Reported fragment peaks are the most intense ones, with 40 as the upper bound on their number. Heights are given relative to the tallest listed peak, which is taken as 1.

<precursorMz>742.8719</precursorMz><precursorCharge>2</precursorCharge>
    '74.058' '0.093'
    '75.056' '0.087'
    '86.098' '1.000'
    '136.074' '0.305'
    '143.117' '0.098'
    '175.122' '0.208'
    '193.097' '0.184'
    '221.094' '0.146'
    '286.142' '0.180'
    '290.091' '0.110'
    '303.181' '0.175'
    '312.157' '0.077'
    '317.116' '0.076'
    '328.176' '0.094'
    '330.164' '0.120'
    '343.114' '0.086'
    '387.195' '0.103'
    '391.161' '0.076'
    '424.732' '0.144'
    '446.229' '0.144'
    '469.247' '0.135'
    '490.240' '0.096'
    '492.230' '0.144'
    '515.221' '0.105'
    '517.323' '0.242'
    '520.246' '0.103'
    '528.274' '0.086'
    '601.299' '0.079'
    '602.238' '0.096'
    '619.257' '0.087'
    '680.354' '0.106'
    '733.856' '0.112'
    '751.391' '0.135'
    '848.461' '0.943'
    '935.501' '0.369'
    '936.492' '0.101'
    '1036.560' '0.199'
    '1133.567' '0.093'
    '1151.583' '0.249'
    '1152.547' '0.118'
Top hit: YGIDTSPAYTIAGR (99%)
Calculated monoisotopic mass: 1483.7307 Da; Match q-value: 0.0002; Species: Apis mellifera; Precursor neutral mass: 1483.729 Da; Peptide ends: one end was not made by the enzyme; Stretches of unproven order: Y1-G2, T10-I11, A12-G13
What each peak is:
* 86.10 = L/I immonium
* 848.46 = y8+
* 935.50 = y9+
* 136.07 = Y immonium
* 1151.58 = y11+
* 517.32 = y5+
* 175.12 = y1+
* 1036.56 = y10+
* 193.10 = a2+
* 286.14 = y3-NH3+
* 303.18 = y3+
* 221.09 = b2+
* 424.73 = y8++
* 751.39 = y7+
* 330.16 = internal IDT
* 733.86 = precursor-H2O++
* 680.35 = y6+
* 387.20 = internal GIDT
* 936.49 = y9+ 13C
* 74.06 = T immonium
* 1133.57 = y11-H2O+
* 619.26 = b6-H2O+
* 312.16 = internal IDT-H2O

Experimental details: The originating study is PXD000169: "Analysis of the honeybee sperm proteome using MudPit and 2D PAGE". The sample was obtained from Apis mellifera. Semen from mature males pooled, sperm pelleted by repeated centrifugation in Hayes solution; trypsin digestion; MudPIT: strong cation exchange then C18 reverse-phase HPLC on Agilent QTOF; 2D PAGE spots on C18 with Agilent ion trap. Recorded for this sample: material: sperm; time: adult male, 2-3 weeks after emergence; method: MudPIT, strong cation exchange then C18, Agilent QTOF. The enzyme used for digestion was trypsin.